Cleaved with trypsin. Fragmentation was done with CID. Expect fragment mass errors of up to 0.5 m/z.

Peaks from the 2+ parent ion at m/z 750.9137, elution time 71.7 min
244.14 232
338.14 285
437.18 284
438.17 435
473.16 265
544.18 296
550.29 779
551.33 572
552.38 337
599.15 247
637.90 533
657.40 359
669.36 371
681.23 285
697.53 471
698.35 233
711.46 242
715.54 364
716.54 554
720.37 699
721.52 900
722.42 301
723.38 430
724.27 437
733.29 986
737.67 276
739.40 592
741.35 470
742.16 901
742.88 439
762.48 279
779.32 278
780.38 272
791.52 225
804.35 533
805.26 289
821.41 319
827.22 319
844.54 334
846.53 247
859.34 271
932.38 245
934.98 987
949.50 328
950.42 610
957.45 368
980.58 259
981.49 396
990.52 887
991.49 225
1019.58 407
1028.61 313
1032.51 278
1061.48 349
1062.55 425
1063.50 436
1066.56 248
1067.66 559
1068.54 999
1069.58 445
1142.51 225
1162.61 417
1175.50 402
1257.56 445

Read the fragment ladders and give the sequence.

The precursor appears at m/z 750.9137 with charge 2+; its neutral mass is 1499.813 Da.

y ions read from the C-terminal end; the starting point is water plus a proton (19.018):
y2 244.14: +225.12 = a gap that may be K/Q + P (this step gives no order)
y4 473.16: +229.02 = a gap that may be D + N, or K/Q + T (this step gives no order)
y5 544.18: +71.02 = A
y6 657.40: +113.22 = L/I
y7 804.35: +146.95 = F
y8 990.52: +186.17 = W
y9 1061.48: +70.96 = A
y10 1175.50: +114.02 = N
End of the y ladder to MH+: 325.32 = an open gap

b series read N-terminus first; origin at a proton (1.007):
b 697.53: +696.52 = an open gap
b 844.54: +147.01 = F
b 957.45: +112.91 = L/I
b 1028.61: +71.16 = A
b 1142.51: +113.90 = N
b 1257.56: +115.05 = D
Step from the last b ion to MH+ less water: 225.25 = a gap that may be K/Q + P (this step gives no order)

From these steps alone: <325.32>NAWFLAND<225.12>. L is written for L/I.

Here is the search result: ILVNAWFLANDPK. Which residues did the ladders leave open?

ILV weighs 325.237, for the gap of 325.32.
PK weighs 225.148, for the gap of 225.12.
Total: 1499.814 Da calculated, 1499.813 Da from the precursor.

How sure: very high, 99%
Matched peaks: 742.16 (parent-H2O^2+) | 990.52 (y8) | 637.90 (y11^2+) | 804.35 (y7) | 697.53 (b6) | 1257.56 (b11) | 1175.50 (y10) | 957.45 (b8) | 657.40 (y6) | 1061.48 (y9) | 844.54 (b7) | 1028.61 (b9) | 544.18 (y5) | 805.26 (y7 isotope) | 473.16 (y4) | 698.35 (b6 isotope) | 244.14 (y2) | 1142.51 (b10) | 991.49 (y8 isotope)